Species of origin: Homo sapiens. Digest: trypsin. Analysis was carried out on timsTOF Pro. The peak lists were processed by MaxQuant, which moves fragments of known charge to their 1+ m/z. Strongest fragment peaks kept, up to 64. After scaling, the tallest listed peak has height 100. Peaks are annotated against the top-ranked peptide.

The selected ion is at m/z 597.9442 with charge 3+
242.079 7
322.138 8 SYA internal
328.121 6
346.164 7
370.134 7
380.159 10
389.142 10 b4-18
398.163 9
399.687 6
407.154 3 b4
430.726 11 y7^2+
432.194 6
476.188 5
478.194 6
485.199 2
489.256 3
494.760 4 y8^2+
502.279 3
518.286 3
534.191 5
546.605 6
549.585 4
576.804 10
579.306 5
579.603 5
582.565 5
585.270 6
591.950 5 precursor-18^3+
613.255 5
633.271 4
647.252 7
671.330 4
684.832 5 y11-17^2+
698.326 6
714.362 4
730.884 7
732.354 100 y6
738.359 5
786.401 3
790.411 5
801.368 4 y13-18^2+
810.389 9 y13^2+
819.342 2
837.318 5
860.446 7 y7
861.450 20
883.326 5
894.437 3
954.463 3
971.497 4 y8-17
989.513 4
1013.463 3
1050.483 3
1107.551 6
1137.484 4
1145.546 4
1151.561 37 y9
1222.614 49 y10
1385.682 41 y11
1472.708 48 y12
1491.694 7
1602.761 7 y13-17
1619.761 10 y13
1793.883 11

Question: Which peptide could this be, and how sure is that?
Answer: GDFSYAYQKPEETTR
How sure: confident, 99%

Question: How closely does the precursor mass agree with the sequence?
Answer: Taking 597.9443 as the calculated m/z, the error equals -0.2 ppm.